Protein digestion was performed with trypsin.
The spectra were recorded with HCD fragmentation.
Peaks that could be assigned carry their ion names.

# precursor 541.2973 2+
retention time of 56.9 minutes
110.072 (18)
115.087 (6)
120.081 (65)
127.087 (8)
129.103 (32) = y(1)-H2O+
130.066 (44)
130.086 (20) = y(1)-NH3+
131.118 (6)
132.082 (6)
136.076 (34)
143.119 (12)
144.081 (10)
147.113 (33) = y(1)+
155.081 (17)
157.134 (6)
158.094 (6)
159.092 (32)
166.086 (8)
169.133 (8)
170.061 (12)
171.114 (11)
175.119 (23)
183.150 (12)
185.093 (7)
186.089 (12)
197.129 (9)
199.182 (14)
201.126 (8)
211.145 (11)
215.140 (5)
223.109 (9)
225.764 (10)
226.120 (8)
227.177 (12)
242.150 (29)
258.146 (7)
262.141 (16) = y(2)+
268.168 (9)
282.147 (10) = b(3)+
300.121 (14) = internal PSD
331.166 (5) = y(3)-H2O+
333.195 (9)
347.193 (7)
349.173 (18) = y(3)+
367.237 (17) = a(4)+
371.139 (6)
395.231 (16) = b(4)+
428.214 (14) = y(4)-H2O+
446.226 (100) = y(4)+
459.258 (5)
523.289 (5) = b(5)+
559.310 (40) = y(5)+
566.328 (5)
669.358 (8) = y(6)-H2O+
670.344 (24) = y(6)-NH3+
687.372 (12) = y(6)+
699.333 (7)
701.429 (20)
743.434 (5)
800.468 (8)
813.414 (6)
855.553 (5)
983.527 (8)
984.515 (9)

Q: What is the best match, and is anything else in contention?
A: [Gln->pyro-Glu]-QGLLQLPSDK 99%

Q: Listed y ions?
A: y1, y2, y3, y4, y5 and y6.